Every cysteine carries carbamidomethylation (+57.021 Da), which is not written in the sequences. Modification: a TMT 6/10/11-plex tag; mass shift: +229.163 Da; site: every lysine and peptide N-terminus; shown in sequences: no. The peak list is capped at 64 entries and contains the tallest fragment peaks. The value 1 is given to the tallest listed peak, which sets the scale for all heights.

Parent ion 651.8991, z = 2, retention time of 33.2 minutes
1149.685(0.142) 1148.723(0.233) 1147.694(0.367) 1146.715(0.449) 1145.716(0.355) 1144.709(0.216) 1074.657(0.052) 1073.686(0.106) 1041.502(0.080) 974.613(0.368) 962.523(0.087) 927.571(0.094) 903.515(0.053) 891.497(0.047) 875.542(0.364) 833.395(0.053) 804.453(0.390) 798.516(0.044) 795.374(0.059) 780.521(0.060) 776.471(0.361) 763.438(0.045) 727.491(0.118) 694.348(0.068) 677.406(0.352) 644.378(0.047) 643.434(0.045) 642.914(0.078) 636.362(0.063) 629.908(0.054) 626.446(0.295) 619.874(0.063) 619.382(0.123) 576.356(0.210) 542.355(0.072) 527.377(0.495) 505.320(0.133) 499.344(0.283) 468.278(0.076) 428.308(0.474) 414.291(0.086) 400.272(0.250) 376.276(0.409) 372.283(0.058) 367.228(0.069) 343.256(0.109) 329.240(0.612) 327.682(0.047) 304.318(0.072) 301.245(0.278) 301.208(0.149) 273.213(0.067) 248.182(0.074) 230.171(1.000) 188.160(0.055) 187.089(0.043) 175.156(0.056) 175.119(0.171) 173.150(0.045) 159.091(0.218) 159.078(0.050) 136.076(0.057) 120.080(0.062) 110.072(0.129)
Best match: AVVPAMEK (confident)
PTMs: only the fixed ones | Chemical formula: C53[13C]8H105N11[15N]2O15S | Explained intensity: 25% | From protein: Dehydrogenase/reductase SDR family member 4 (Dhrs4, Q8VID1) | Position in protein: 152-159 | Organism: Rattus norvegicus
Interpreted peaks: {"230.171": "whole tag", "273.213": "a1", "301.208": "b1", "372.283": "a2", "376.276": "y1", "400.272": "b2", "499.344": "b3", "505.320": "y2", "636.362": "y3", "804.453": "y5", "903.515": "y6"}
Probably co-isolated: VVVVTAEK, charge 2, m/z 651.92; its peaks: b2 428.308, b3 527.377, y3 576.356, b4 626.446, y4 677.406, b5 727.491, y5 776.471, y6 875.542, b7 927.571, y7 974.613

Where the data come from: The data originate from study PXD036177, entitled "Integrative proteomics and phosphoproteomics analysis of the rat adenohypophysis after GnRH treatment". organism=Rattus norvegicus. Proteins were cut into peptides with trypsin. For these measurements the instrument was Q Exactive HF and fragmentation was done by HCD.